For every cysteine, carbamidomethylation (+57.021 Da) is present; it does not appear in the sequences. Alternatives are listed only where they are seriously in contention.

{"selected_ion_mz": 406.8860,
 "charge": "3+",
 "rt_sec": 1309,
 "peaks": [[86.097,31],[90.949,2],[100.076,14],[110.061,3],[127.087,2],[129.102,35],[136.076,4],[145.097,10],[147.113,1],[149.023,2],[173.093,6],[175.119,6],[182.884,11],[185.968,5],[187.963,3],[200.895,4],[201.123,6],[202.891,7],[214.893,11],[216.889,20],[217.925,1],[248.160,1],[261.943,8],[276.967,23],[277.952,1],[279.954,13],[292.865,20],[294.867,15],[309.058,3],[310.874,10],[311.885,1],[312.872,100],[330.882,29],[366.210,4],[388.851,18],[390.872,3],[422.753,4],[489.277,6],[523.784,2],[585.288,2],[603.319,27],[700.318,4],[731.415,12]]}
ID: ATSDLKNTNVR (0.99)
Formula: C49H87N17O19
Calculated mass: 1217.6364 Da
Intensity explained: 22%
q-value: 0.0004
Peaks accounted for: 86.10 immonium L/I; 145.10 a(2); 173.09 b(2); 175.12 y(1); 366.21 y(6)^2; 422.75 y(7)^2; 489.28 y(4); 523.78 y(9)^2; 603.32 y(5); 731.42 y(6)

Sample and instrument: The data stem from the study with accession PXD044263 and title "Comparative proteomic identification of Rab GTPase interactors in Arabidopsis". Organism of origin: Arabidopsis thaliana. Sample conditions: strain: Col-0; material: roots; treatment: naphthyl acetic acid; dose: 5 µM; time: 3 days after treatment (17 days growth); medium: 0.3x Murashige and Skoog, 1% sucrose, liquid; extract: anti-GFP co-immunoprecipitation of crosslinked microsomes. The sample was digested using trypsin. Spectrometer: Q Exactive.